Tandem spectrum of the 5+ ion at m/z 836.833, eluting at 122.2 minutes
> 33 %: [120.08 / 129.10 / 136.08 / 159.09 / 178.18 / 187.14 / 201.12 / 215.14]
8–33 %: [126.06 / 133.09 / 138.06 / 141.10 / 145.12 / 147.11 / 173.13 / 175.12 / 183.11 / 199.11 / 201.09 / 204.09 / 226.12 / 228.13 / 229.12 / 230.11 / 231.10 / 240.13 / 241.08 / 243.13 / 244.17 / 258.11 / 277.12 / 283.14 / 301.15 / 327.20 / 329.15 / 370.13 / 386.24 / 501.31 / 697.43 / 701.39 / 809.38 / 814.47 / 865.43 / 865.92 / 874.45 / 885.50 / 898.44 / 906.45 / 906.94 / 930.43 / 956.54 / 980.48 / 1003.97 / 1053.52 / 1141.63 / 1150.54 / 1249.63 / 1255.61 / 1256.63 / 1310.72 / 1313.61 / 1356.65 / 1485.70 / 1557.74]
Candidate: TLVNSVVAQEAVTQIVEVGTM(ox)VTHVGDEN(deam)GQAAIAEEKPK with an M+1 precursor
P(correct): 0.80
Other contenders: TLVN(deam)SVVAQEAVTQIVEVGTM(ox)VTHVGDEN(deam)GQAAIAEEKPK (confidence 0.05); anything else (confidence 0.15)
Observed mass: 4179.129 Da (M+1 peak)
Interpreted peaks, taking the likeliest candidate: y1-H2O (129.10); y1 (147.11); a2 (187.14); b2 (215.14); y2 (244.17); int. VNS-H2O (283.14); int. VNS (301.15); int. LVN (327.20); int. AQE (329.15); y4 (501.31); y6 (701.39); y7 (814.47); y8 (885.50); y9 (956.54); y11 (1141.63); y15 (1557.74)

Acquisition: The protease here was trypsin. For these measurements the instrument was Orbitrap Fusion Lumos and fragmentation was done by HCD.